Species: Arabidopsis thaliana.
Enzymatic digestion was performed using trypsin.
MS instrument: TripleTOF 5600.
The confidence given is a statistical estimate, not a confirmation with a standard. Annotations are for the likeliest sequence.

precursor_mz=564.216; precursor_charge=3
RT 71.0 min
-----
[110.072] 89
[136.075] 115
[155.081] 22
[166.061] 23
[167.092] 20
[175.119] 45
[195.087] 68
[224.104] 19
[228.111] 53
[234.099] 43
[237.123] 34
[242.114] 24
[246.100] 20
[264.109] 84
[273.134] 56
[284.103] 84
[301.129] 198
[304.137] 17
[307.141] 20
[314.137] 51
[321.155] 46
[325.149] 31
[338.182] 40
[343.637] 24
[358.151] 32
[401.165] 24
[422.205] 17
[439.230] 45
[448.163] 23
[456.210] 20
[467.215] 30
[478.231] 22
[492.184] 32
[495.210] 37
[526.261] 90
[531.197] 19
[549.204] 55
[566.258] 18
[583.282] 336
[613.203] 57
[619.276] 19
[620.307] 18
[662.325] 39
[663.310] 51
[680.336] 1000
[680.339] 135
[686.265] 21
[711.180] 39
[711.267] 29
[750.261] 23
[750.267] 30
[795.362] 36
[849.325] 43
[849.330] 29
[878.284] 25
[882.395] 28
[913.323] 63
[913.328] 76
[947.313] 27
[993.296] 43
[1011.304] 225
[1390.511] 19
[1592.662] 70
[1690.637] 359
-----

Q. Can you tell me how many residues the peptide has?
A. Residue count: 14.

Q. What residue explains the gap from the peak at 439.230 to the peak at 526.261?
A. The difference is 87.031, which corresponds to serine (S), residue mass 87.032.

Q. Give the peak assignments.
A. 175.119 = y1 +R, 338.182 = y2 +Y, 439.230 = y3 +T, 526.261 = y4 +S, 583.282 = y5 +G, 680.336 = y6 +P, 795.362 = y7 +D, 882.395 = y8 +S, 1390.511 = y12, 301.129 = b2 +YH, 358.151 = b3 +G, 495.210 = b4 +H, 1011.304 = b8, 321.155 = y2-17, 422.205 = y3-17, 566.258 = y5-17, 662.325 = y6-18, 663.310 = y6-17, 711.267 = b6-98, 913.328 = b8-98, 993.296 = b8-18, 273.134 = a2, 467.215 = a4, 1690.637 = precursor, 155.081 = PG internal, 167.092 = HG-28 internal, 195.087 = HG internal, 224.104 = PGS-18 internal, 242.114 = PGS internal, 110.072 = imm H, 136.075 = imm Y

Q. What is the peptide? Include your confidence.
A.
1. YHGHS[Phospho]M[Oxidation]SDPGSTYR, 99%

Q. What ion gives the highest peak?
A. The annotation at m/z 680.336 is y6, which stands for the last 6 residues (PGSTYR), charge 1+.

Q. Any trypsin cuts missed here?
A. There are none.

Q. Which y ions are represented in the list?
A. y1, y2, y3, y4, y5, y6, y7, y8 and y12.